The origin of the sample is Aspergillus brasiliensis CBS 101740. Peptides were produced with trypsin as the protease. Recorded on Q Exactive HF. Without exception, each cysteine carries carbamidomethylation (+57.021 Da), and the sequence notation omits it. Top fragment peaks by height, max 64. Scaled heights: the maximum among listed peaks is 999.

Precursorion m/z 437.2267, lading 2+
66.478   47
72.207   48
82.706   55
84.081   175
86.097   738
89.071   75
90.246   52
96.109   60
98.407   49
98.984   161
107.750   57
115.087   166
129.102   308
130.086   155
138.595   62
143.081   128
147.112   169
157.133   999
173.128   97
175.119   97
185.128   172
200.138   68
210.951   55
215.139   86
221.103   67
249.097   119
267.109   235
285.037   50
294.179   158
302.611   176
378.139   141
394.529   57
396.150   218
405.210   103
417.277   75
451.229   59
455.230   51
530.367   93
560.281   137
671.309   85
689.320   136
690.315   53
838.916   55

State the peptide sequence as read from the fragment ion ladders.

Precursor at m/z 437.2267 and 2+, hence neutral mass 872.439 Da.

We read the y series from the C-terminus, starting from water plus a proton (19.018):
y1 147.112: +128.094 = K
y2 294.179: +147.067 = F
y4 560.281: +266.102 = a gap that may be E + H (this step gives no order)
y5 689.320: +129.039 = E
MH+ minus the last y ion: 184.13 = a gap that may be A + L/I (this step gives no order)

b series, N-terminal end first, starting from the mass of a proton (1.007):
b2 185.128: +184.121 = a gap that may be A + L/I (this step gives no order)
b4 451.229: +266.101 = a gap that may be E + H (this step gives no order)
Difference between MH+ less water and the last b ion: 404.21 = a stretch that the mass alone does not identify

The complement of y 560.281 lies 137.06 from b 451.229: H
The complement of y 294.179 lies 129.05 from b 451.229: E

Combined: <gap 184.121>EHEFK. These steps give only the mass of each gap.

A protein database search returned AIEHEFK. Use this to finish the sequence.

The gap of 184.121 is AI, calculated 184.121.
The whole peptide comes to 872.439 Da, against 872.439 measured.

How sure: 99%
What each peak is:
- y1, 147.112
- y2, 294.179
- y4, 560.281
- y5, 689.320
- b2, 185.128
- b4, 451.229
- y1-H2O, 129.102
- y1-NH3, 130.086
- y3-H2O, 405.210
- y5-H2O, 671.309
- a2, 157.133
- EH-H2O internal, 249.097
- EH internal, 267.109
- EHE-H2O internal, 378.139
- EHE internal, 396.150
- K-NH3 immonium, 84.081
- L/I immonium, 86.097